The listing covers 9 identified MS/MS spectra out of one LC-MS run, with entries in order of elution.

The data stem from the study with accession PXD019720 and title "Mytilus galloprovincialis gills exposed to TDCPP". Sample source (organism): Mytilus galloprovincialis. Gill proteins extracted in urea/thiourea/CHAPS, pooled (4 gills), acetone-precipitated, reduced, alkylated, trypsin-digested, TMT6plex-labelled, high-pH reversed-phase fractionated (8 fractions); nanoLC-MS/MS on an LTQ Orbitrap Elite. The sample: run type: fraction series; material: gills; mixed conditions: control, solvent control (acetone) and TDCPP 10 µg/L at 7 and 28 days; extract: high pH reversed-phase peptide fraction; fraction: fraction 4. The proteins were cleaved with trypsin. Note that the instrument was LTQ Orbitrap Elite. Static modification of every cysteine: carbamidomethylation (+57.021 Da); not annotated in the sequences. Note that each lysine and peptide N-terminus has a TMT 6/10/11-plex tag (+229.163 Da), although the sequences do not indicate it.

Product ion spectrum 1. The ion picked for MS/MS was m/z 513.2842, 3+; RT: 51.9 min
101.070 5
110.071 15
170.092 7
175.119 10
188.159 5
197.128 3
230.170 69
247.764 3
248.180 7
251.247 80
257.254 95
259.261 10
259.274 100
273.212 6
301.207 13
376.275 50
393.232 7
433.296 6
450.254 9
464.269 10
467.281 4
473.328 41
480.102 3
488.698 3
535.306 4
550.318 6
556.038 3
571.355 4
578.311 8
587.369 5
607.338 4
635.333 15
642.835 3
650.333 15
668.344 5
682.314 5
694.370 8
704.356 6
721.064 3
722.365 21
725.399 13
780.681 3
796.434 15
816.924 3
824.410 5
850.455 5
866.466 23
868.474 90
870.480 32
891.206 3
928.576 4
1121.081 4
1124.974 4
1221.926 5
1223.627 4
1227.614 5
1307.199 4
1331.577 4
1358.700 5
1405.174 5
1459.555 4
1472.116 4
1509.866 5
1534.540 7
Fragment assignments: 101.07 -> imm. Q, 230.17 -> intact tag, 376.28 -> y1, 393.23 -> b1, 450.25 -> b2, 473.33 -> y2, 550.32 -> a3, 578.31 -> b3, 587.37 -> y3, 607.34 -> a4, 635.33 -> b4, 694.37 -> a5, 704.36 -> b5-H2O, 722.37 -> b5
Potential peptides:
1. YGQGSTQNPK | 99%
Measured neutral mass: 1536.831 Da

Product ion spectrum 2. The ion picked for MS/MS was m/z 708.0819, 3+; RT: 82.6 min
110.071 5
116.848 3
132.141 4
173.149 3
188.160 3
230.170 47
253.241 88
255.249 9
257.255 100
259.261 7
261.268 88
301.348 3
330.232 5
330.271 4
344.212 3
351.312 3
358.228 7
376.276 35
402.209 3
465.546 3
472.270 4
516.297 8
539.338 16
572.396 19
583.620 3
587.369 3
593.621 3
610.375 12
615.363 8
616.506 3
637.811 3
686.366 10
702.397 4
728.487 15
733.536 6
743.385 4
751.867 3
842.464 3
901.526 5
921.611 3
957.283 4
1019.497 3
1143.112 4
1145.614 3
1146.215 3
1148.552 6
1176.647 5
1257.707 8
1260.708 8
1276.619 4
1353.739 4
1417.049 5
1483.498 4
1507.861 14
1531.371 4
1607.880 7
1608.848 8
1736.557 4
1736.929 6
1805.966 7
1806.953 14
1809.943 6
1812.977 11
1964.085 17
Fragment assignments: 230.17 -> intact tag, 330.23 -> a1, 358.23 -> b1, 376.28 -> y1, 516.30 -> b3, 587.37 -> a4, 615.36 -> b4, 702.40 -> b5, 733.54 -> y2, 1148.55 -> b9, 1276.62 -> b10, 1507.86 -> y9
Potential peptides:
1. QSAVSSETEQLKK | 90%
Measured neutral mass: 2121.224 Da

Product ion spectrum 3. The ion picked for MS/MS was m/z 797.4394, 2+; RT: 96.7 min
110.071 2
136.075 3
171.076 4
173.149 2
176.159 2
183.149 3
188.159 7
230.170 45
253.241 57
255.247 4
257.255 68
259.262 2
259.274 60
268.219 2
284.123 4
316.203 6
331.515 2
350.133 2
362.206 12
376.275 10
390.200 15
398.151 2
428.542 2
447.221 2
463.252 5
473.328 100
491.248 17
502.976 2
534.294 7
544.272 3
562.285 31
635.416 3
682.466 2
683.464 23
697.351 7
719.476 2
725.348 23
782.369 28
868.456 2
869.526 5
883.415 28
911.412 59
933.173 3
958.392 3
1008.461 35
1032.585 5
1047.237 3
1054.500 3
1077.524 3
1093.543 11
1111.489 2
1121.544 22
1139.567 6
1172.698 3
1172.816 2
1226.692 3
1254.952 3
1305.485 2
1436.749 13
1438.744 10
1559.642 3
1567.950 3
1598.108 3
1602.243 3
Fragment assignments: 136.08 -> imm. Y, 230.17 -> intact tag, 284.12 -> internal GEP, 350.13 -> internal YGE, 362.21 -> a1, 376.28 -> y1, 390.20 -> b1, 463.25 -> a2, 473.33 -> y2, 491.25 -> b2, 534.29 -> a3, 544.27 -> b3-H2O, 562.29 -> b3, 683.46 -> y4, 697.35 -> a4, 725.35 -> b4, 782.37 -> b5, 869.53 -> y6, 883.42 -> a6, 911.41 -> b6, 1008.46 -> b7, 1032.59 -> y7, 1121.54 -> b8
Potential peptides:
1. CTAYGEPIPK | 99%
Measured neutral mass: 1592.864 Da

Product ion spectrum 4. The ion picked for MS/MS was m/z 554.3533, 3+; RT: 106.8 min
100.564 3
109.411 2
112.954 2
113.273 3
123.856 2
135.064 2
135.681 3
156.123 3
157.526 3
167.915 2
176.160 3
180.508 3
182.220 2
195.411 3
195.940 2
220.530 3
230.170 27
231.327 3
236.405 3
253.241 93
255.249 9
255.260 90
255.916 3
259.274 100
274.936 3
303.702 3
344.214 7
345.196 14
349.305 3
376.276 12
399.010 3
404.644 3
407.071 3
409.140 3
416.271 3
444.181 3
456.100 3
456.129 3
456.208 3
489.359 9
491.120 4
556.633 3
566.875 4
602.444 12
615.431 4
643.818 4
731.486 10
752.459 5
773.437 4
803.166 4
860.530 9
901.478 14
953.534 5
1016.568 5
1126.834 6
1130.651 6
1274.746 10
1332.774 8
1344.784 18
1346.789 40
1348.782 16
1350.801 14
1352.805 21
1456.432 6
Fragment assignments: 230.17 -> intact tag, 345.20 -> b1, 376.28 -> y1, 416.27 -> a2, 489.36 -> y2, 602.44 -> y3, 731.49 -> y4, 860.53 -> y5
Potential peptides:
1. DVKEEILK | 90%
Measured neutral mass: 1660.038 Da

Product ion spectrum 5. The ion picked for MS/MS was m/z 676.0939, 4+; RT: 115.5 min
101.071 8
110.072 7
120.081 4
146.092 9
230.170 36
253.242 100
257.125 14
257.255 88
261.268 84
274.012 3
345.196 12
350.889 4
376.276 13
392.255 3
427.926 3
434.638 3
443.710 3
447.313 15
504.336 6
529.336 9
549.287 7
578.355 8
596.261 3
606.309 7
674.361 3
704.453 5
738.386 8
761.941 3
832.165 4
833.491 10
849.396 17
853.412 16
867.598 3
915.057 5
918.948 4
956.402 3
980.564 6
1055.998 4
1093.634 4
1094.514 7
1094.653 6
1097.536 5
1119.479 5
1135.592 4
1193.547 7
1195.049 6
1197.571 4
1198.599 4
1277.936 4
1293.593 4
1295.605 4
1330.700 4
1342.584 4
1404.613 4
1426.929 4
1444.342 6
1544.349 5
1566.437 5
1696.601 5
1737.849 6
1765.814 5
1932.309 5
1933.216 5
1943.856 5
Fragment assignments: 101.07 -> imm. Q, 120.08 -> imm. F, 230.17 -> intact tag, 345.20 -> b1, 376.28 -> y1, 447.31 -> y2, 549.29 -> b3, 578.36 -> y3, 606.31 -> b4, 738.39 -> y4, 849.40 -> b6, 853.41 -> y5
Potential peptides:
1. DGFGQDKEDEIRDCMAK | 99%
Measured neutral mass: 2700.346 Da

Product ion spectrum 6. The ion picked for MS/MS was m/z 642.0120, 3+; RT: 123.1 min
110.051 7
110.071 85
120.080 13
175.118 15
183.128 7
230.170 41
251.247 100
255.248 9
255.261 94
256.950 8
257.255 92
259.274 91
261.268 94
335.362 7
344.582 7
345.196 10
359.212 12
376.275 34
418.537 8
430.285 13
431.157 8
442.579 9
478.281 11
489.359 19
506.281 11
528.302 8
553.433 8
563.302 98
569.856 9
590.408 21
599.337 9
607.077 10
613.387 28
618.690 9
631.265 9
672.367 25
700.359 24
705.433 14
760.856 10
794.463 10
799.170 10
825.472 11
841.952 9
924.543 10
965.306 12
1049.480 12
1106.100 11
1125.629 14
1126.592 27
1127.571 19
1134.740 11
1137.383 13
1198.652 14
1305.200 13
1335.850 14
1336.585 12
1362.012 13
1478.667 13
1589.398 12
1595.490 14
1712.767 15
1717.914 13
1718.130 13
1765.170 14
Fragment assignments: 110.07 -> imm. H, 120.08 -> imm. F, 230.17 -> intact tag, 359.21 -> b1, 376.28 -> y1, 478.28 -> a2, 489.36 -> y2, 506.28 -> b2, 563.30 -> b3, 590.41 -> y3, 672.37 -> y10-H2O++, 700.36 -> b4, 705.43 -> y4
Potential peptides:
1. EFGHVGTDFDTIK | 99%
Measured neutral mass: 1923.014 Da

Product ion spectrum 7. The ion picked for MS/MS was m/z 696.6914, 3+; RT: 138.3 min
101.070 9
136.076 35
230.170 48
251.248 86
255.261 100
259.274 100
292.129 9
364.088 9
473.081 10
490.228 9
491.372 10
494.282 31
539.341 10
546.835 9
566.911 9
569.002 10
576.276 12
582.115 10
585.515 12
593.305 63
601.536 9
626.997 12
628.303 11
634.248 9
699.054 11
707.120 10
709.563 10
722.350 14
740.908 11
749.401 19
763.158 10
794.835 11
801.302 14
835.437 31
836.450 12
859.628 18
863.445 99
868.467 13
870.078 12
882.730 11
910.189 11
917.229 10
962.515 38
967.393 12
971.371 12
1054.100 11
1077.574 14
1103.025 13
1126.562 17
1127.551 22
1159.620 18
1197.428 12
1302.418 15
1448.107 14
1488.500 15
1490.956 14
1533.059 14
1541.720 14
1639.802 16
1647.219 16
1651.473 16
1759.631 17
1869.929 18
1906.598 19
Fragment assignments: 101.07 -> imm. Q, 136.08 -> imm. Y, 230.17 -> intact tag, 494.28 -> b2, 576.28 -> y5-NH3, 593.31 -> y5, 722.35 -> y6, 749.40 -> b5, 835.44 -> y7, 863.45 -> b6, 962.52 -> b7, 1126.56 -> y9
Potential peptides:
1. YTPTGNVYQIEPSSFR | 90%
Measured neutral mass: 2087.052 Da

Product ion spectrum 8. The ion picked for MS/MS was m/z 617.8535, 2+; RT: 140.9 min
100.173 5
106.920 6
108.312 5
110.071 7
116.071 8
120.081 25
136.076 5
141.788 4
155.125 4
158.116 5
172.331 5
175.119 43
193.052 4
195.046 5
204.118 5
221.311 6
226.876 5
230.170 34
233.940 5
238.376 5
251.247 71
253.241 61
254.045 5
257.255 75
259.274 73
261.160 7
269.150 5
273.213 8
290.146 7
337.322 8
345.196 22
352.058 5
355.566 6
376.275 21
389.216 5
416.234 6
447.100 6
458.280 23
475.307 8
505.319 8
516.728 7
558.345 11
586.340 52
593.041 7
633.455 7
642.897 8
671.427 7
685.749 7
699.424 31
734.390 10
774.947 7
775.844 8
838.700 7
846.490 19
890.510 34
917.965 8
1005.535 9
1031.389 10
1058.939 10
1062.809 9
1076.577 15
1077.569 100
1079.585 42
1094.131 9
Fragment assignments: 120.08 -> imm. F, 175.12 -> y1, 230.17 -> intact tag, 290.15 -> y2, 345.20 -> b1, 389.22 -> y3, 458.28 -> b2, 558.35 -> a3, 586.34 -> b3, 671.43 -> a4, 699.42 -> b4, 846.49 -> b5, 890.51 -> y7
Potential peptides:
1. DLQLFVDR | 99%
Measured neutral mass: 1233.692 Da

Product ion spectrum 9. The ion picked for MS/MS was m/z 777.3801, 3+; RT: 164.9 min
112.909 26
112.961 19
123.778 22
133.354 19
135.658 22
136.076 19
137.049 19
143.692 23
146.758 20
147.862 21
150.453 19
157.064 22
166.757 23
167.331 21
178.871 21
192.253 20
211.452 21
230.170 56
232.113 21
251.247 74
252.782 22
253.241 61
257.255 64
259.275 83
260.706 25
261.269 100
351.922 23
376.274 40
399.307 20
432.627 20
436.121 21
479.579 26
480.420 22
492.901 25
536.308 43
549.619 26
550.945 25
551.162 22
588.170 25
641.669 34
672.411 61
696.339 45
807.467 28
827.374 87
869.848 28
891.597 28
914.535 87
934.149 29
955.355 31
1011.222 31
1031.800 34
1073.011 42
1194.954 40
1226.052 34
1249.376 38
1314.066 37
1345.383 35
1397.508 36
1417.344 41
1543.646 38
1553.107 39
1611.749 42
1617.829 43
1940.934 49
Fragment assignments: 230.17 -> intact tag, 376.27 -> y1, 536.31 -> y2, 672.41 -> b4, 696.34 -> y3, 827.37 -> y4, 914.54 -> b6
Potential peptides:
1. LIDTLECTNDVMCCK | 90%
Measured neutral mass: 2329.118 Da